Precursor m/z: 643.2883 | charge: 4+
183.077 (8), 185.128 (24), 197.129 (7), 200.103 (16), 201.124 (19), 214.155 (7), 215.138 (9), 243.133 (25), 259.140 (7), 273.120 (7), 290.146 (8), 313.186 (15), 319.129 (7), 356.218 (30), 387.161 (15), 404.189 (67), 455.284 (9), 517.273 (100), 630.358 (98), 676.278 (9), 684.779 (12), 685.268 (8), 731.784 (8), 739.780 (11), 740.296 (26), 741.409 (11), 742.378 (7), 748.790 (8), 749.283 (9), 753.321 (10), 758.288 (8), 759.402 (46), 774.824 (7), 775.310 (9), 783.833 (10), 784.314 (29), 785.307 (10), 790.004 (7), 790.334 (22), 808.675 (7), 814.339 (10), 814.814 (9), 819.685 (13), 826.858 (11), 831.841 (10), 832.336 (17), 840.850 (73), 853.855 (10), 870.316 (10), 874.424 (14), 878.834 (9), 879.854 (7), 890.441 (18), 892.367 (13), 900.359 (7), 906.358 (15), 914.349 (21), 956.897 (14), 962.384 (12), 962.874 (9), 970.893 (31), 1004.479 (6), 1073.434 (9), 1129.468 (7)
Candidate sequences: {"IAQLEEELEEEQSNMELLNDR plus a potassium ion in place of a proton (+37.956 Da), site not determined": 0.40}
Interpreted peaks: 290.146 is y2, 404.189 is y3, 517.273 is y4, 259.140 is y4(2+), 630.358 is y5, 759.402 is y6, 890.441 is y7, 1004.479 is y8, 185.128 is b2, 313.186 is b3, 273.120 is y2-NH3, 387.161 is y3-NH3, 742.378 is y6-NH3, 356.218 is ELL internal

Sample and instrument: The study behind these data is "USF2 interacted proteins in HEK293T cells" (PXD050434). Derived from Homo sapiens. Conditions of this sample: strain: HEK293T; material: cells; genotype: overexpression of GFP-USF2; treatment: GFP-Trap pull-down (bait GFP-USF2); extract: GFP-Trap eluate. The proteins had been digested by trypsin. The instrument was Orbitrap Exploris 240, and the fragmentation method was HCD.